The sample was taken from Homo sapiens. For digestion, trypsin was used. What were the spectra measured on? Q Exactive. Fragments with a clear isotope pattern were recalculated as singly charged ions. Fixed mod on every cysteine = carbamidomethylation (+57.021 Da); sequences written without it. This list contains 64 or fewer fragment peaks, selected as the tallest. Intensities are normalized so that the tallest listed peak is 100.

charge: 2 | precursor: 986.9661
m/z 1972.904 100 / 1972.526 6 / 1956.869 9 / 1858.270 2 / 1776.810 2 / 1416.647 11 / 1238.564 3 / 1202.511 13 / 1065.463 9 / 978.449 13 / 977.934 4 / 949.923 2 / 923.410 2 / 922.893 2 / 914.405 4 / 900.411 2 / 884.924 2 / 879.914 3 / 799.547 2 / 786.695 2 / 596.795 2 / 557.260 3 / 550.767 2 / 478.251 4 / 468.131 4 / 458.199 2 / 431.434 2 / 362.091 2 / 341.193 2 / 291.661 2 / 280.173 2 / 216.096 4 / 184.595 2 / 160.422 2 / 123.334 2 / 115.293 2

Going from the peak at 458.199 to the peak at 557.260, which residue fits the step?
The gap amounts to 99.061; the matching residue is valine (V) at residue mass 99.068.

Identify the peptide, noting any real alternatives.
{"SQNQVTIHSQDQEHGHK": "99%"}

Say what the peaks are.
y3	341.193
y4	478.251
y8	978.449
y9	1065.463
y10	1202.511
y12	1416.647
b2	216.096
b4	458.199
b5	557.260
b11	1238.564
precursor-H2O++	977.934
precursor	1972.904

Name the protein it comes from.
Semenogelin-2 (SEMG2, Q02383), residues 326 to 342.

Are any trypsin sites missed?
No missed sites.

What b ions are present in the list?
b2, b4, b5 and b11.

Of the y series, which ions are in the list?
y3, y4, y8, y9, y10 and y12.